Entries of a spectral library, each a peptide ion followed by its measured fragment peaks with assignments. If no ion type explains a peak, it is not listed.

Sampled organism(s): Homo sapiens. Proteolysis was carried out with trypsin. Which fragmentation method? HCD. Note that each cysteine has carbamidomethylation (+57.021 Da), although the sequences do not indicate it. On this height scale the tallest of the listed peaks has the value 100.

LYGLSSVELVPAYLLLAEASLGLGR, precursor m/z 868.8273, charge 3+
102.055 : 4.6 immonium E
136.076 : 88.5 immonium Y
141.102 : 4.8 int PA-CO
143.118 : 5.5 int GL-CO
159.077 : 5.4 int AS
169.098 : 23.5 int PA
171.113 : 5.4 int GL
173.128 : 4.2 int LS-CO
175.119 : 31.2 y1
187.109 : 4.5 int SV
197.128 : 6.1 int VP
199.179 : 9.4 int LL-CO
201.087 : 7.9 int AE
201.124 : 6.3 int LS
227.175 : 16.0 int LL
232.141 : 27.0 y2
243.134 : 6.5 int EL
249.160 : 7.6 a2
277.155 : 8.8 b2
332.160 : 44.2 int PAY
334.176 : 16.0 b3
345.224 : 8.9 y3
402.245 : 68.5 y4
445.245 : 30.5 int PAYL
515.329 : 24.7 y5
558.325 : 19.2 int PAYLL
602.359 : 43.7 y6
673.398 : 63.2 y7
720.393 : 6.6 b7
802.442 : 72.5 y8
873.479 : 100.0 y9
962.517 : 7.2 b9
986.560 : 58.9 y10
1061.585 : 45.2 b10
1229.673 : 10.8 b12
1392.734 : 6.1 b13
ID confidence: near certain

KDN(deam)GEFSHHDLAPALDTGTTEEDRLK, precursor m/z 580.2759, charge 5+
102.055 : 17.7 immonium E
110.071 : 23.8 immonium H
120.081 : 21.7 immonium F
129.102 : 31.6 y1-H2O
130.086 : 14.1 y1-NH3
141.102 : 15.3 int AP-CO
147.113 : 21.8 y1
159.076 : 7.5 int TG
169.097 : 22.9 int AP
171.076 : 5.9 b3-H2O++
189.087 : 25.2 int DT-CO
199.071 : 6.9 int DT-H2O
201.124 : 11.0 int DL-CO
217.082 : 21.9 int DT
229.118 : 12.0 int DL
244.129 : 4.8 b2
253.093 : 7.6 int HD
282.180 : 4.7 int LAP
342.129 : 5.6 b3-NH3
359.155 : 5.0 b3
397.208 : 11.6 int DLAP
416.298 : 12.8 y3
427.854 : 10.0 b11+++
437.214 : 6.7 y7-NH3++
445.733 : 13.3 y7++
449.168 : 10.1 int N(deam)GEF
451.534 : 5.0 b12+++
451.870 : 5.1 b12+++ 13C
496.251 : 5.7 y8++
515.763 : 6.4 y9-H2O++
515.930 : 24.9 y14+++
524.767 : 32.7 y9++
527.222 : 5.7 b9++
531.323 : 13.0 y4
575.290 : 39.5 y10++
576.217 : 12.4 b10-NH3++
584.736 : 74.4 b10++
623.797 : 17.1 y11-H2O++
632.805 : 51.7 y11++
641.279 : 42.9 b11++
660.365 : 15.3 y5
667.787 : 9.6 b12-H2O++
668.290 : 9.8 b12-NH3++
668.786 : 11.1 b12-NH3++ 13C
676.796 : 100.0 b12++
680.333 : 8.6 y12-H2O++
689.346 : 25.4 y12++
692.293 : 5.5 b6
715.861 : 5.1 y13-H2O++
716.354 : 7.6 y13-NH3++
724.864 : 21.6 y13++
760.841 : 40.9 b14++
764.378 : 7.3 y14-H2O++
764.886 : 7.7 y14-H2O++ 13C
773.391 : 24.8 y14++
773.894 : 28.7 y14++ 13C
890.462 : 26.3 y7
916.381 : 10.3 b8
991.502 : 8.4 y8
1048.523 : 13.1 y9
1264.592 : 5.6 y11
1265.589 : 5.8 y11 13C
ID confidence: near certain

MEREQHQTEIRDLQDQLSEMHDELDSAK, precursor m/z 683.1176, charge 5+
101.071 : 19.3 immonium Q
102.055 : 47.3 immonium E
104.053 : 35.6 immonium M
110.072 : 100.0 immonium H
129.102 : 71.5 y1-H2O
130.086 : 54.1 y1-NH3
147.113 : 74.8 y1
201.123 : 29.0 y2-NH3
218.149 : 17.2 y2
305.182 : 54.4 y3
357.177 : 10.4 int DLQ
406.180 : 37.2 b6++
457.715 : 35.1 y8++
470.210 : 58.4 b7++
523.233 : 41.5 y9++
546.235 : 20.6 b4
598.954 : 10.6 b14+++
637.299 : 20.7 b15+++
637.636 : 40.1 b15+++ 13C
662.333 : 23.6 y6
674.294 : 37.9 b5
679.517 : 39.0 parent-H2O^5
679.719 : 66.4 parent-NH3^5
777.361 : 44.3 y7
791.371 : 21.0 y20+++
811.347 : 32.5 b6
825.053 : 37.0 y21+++
914.420 : 28.5 y8
955.441 : 19.4 b15++
955.945 : 26.2 b15++ 13C
1019.474 : 40.9 b16++
ID confidence: near certain

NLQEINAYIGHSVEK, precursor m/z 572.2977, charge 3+
101.071 : 15.1 immonium Q
102.055 : 4.6 immonium E
110.071 : 9.2 immonium H
129.102 : 10.0 y1-H2O
130.086 : 7.6 y1-NH3
136.076 : 29.7 immonium Y
147.113 : 12.5 y1
158.092 : 5.3 int NA-CO
186.087 : 5.6 int NA
195.088 : 4.2 int GH
200.139 : 100.0 a2
211.107 : 3.6 b2-NH3
215.139 : 11.6 int EI-CO
225.123 : 5.3 int EI-H2O
228.134 : 26.6 b2
230.113 : 8.3 int QE-CO
240.098 : 8.8 int QE-H2O
242.150 : 6.0 int LQ
243.133 : 2.8 int EI
258.108 : 16.5 int QE
258.145 : 7.1 y2-H2O
276.155 : 6.7 y2
282.119 : 4.4 int GHS
299.171 : 3.9 int INA
339.166 : 11.5 b3-NH3
349.151 : 5.3 int NAY
353.182 : 4.9 int LQE-H2O
356.192 : 8.2 b3
371.191 : 6.3 int LQE
375.223 : 4.4 y3
385.212 : 3.7 y7++
462.256 : 14.0 y4
466.745 : 4.1 y8++
467.229 : 3.4 b4-H2O
468.208 : 5.9 b4-NH3
485.235 : 4.1 b4
502.267 : 3.5 y9++
559.285 : 8.4 y10++
599.314 : 9.1 y5
615.827 : 4.3 y11++
616.329 : 4.7 y11++ 13C
638.325 : 4.0 y6-H2O
656.335 : 41.9 y6
662.314 : 2.9 b12-NH3++
671.343 : 4.3 y12-H2O++
680.346 : 5.5 y12++
735.372 : 12.1 y13-H2O++
735.869 : 18.2 y13-NH3++
744.372 : 3.2 y13++
751.412 : 2.5 y7-H2O
769.419 : 27.7 y7
783.399 : 3.4 b7
932.483 : 21.7 y8
1003.518 : 11.2 y9
1100.545 : 2.7 y10-NH3
1117.562 : 16.5 y10
1230.650 : 5.2 y11
ID confidence: near certain